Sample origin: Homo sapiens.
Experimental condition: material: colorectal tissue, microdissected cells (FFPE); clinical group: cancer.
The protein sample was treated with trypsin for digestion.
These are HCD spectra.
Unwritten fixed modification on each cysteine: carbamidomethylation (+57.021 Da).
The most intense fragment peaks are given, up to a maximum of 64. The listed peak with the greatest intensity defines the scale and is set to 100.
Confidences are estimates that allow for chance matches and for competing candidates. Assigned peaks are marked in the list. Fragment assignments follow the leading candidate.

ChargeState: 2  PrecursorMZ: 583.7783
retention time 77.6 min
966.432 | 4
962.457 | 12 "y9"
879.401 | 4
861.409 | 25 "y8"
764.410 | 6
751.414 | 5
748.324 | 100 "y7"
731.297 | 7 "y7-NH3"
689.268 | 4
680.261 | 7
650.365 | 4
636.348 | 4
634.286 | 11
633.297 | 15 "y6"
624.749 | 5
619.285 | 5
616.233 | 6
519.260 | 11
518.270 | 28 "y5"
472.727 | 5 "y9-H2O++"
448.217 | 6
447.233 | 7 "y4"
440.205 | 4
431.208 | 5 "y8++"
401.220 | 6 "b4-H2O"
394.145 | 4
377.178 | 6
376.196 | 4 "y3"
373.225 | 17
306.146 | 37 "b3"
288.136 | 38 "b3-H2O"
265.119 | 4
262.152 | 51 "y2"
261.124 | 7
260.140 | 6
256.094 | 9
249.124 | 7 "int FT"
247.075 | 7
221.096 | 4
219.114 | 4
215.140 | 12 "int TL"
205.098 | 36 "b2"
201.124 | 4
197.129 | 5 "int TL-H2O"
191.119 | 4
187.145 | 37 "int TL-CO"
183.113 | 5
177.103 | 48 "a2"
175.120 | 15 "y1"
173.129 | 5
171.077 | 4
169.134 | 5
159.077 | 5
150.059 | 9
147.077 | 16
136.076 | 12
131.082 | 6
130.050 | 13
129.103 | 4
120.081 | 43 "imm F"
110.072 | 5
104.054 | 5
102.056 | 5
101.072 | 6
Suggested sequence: GFTLN(deam)DAANSR, probability 85% or GFTLNDAAN(deam)SR, probability 10%
These differ only in where the modification sits.
Formula: C48H75N15O19 | Precursor mass error: +4.9 ppm | Precursor neutral mass: 1165.542 Da